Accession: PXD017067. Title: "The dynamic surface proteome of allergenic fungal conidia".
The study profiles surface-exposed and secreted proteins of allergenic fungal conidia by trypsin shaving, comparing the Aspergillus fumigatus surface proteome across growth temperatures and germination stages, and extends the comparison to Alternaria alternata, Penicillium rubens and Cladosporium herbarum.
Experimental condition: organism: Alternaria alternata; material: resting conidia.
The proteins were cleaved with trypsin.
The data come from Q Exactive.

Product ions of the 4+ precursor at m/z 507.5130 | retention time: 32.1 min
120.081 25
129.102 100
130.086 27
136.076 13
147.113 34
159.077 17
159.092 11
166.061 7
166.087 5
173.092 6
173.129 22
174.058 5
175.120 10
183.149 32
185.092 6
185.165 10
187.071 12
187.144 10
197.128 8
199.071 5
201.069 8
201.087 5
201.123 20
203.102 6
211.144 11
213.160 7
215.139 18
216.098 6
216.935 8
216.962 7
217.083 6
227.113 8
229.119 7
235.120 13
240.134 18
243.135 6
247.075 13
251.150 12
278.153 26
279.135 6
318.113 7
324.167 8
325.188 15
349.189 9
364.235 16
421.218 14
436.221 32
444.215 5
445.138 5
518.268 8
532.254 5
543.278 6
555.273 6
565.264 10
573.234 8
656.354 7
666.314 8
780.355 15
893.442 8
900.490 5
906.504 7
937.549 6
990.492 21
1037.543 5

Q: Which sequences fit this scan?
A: MDAEKVLIHPLNTESAMK
Certainty: 0.99

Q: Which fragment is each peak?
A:
m/z 129.102: y1-H2O
m/z 147.113: y1
m/z 436.221: y4
m/z 130.086: y1-NH3
m/z 278.153: y2
m/z 990.492: y9
m/z 364.235: internal LIH
m/z 325.188: internal PLN
m/z 780.355: y7
m/z 247.075: b2
m/z 565.264: y5
m/z 349.189: y3
m/z 893.442: y8
m/z 666.314: y6
m/z 318.113: b3
m/z 555.273: y10-H2O 2+
m/z 1037.543: b9
m/z 900.490: b8

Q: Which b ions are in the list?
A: b2, b3, b8 and b9.